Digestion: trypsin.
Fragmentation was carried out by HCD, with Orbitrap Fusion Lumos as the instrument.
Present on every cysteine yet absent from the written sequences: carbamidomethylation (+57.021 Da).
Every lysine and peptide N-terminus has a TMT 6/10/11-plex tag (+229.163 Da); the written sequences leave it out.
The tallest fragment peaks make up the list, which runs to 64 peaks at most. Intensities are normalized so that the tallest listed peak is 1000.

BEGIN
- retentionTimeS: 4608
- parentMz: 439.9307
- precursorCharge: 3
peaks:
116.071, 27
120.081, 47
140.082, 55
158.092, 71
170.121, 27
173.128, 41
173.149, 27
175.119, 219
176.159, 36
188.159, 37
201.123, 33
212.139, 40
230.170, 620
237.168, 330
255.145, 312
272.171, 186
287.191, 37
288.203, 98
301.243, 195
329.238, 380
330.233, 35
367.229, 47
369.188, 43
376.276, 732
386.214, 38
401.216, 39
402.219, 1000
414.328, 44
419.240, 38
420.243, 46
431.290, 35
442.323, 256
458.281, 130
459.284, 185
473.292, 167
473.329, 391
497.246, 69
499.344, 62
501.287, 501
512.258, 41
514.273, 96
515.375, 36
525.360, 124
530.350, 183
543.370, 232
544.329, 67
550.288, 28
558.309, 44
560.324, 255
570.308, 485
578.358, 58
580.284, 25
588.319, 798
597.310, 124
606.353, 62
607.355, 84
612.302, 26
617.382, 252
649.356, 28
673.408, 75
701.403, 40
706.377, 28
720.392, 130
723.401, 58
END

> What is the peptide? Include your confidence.
GDVSISGPK, 99%

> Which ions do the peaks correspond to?
int. SI-CO at 173.128, int. SI at 201.123, whole tag at 230.170, y2(2+) at 237.168, b1 at 287.191, y1 at 376.276, b2 at 402.219, a3 at 473.292, y2 at 473.329, b3 at 501.287, y3 at 530.350, a4 at 560.324, b4-H2O at 570.308, b4 at 588.319, y4 at 617.382, a5 at 673.408, b5 at 701.403

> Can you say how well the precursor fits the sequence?
Taking 439.9308 as the calculated m/z, the error equals -0.2 ppm.

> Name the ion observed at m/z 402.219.
At m/z 402.219 the ion is b2, which denotes the first 2 residues (GD), charge 1+.